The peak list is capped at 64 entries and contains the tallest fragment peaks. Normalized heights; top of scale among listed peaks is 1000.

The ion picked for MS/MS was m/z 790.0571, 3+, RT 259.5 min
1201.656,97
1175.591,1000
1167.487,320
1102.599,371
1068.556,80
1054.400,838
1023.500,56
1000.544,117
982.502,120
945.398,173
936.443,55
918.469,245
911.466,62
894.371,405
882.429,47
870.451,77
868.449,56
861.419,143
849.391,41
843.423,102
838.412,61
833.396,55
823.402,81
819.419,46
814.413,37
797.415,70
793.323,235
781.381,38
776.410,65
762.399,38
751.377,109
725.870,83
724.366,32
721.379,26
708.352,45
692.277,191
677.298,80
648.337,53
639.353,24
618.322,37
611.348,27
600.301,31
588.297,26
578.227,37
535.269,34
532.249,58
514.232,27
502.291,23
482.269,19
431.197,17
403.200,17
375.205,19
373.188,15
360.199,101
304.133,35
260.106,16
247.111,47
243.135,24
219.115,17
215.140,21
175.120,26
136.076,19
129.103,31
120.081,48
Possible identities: {"IKPDFAM(+15.99)VLAVLC(+57.02)TTC(+57.02)GDGQR": "near certain"}
Chemical formula: C100H166N28O32S3
Error: +4.6 ppm
Explained intensity: 49%
Bonds covered: 11 of 20
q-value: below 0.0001
Stretches of unproven order: I1-M7, L9-A10, G17-D18, G19-Q20
Matched peaks: 120.081 = Imm-F, 175.120 = y1, 219.115 = int(M(+15.99)V-28), 247.111 = int(M(+15.99)V), 360.199 = y3, 373.188 = int(VLC(+57.02)), 514.232 = y5-18, 532.249 = y5, 578.227 = int(PDFAM(+15.99)), 677.298 = int(PDFAM(+15.99)V), 692.277 = y6, 793.323 = y7, 819.419 = b7, 894.371 = y8, 918.469 = b8, 1054.400 = y9, 1102.599 = b10, 1167.487 = y10, 1201.656 = b11

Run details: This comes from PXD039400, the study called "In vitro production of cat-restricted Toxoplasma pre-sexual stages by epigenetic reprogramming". Species in the dataset: Homo sapiens and Toxoplasma gondii RH. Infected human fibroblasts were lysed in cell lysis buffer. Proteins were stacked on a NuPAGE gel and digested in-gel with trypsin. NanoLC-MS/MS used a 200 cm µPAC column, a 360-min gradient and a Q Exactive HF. The sample: strain: RH AP2XII-1 mAID / AP2XI-2 mAID; material: infected human foreskin fibroblast cells; genotype: AP2XII-1 and AP2XI-2 conditional double knockdown (auxin-inducible degron); treatment: indole-3-acetic acid (AP2 depletion); time: 48 h; medium: DMEM with 10% fetal bovine serum. Enzyme used for proteolysis: trypsin. The spectra were recorded on Q Exactive HF.